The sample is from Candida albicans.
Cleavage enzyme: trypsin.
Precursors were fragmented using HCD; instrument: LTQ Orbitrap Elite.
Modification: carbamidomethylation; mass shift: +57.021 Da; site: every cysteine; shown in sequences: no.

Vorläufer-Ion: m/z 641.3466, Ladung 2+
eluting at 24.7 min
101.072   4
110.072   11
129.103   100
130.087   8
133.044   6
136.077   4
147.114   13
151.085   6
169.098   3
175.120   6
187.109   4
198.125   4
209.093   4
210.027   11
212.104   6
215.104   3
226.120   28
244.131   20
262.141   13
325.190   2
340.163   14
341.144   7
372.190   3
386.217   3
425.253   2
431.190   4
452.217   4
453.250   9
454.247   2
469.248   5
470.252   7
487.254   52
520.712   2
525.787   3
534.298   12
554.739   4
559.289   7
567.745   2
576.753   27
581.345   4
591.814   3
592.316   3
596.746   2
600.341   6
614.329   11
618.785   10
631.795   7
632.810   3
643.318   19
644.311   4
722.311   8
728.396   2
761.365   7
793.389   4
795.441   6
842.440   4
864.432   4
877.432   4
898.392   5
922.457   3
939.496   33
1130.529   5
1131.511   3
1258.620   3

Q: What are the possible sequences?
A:
  VDKPNQLPQDK	almost certain

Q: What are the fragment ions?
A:
Imm-Q: 101.072
y1-H2O: 129.103
y1-NH3: 130.087
y1: 147.114
a2: 187.109
b2: 215.104
y2-H2O: 244.131
y2: 262.141
b3-H2O: 325.190
int PNQ: 340.163
y3-H2O: 372.190
int PNQL: 453.250
y4-H2O: 469.248
y8²⁺: 470.252
y4: 487.254
y9-NH3²⁺: 525.787
y9²⁺: 534.298
b10-H2O²⁺: 559.289
y10²⁺: 591.814
y10²⁺ iso1: 592.316
y5: 600.341
y6: 728.396
b7: 795.441
y7: 842.440
y8: 939.496

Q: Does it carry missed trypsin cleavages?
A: No, none.

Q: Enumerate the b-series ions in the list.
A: b2 and b7.

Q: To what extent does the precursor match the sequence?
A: Calculation gives m/z 641.3435, hence an error of +4.8 ppm.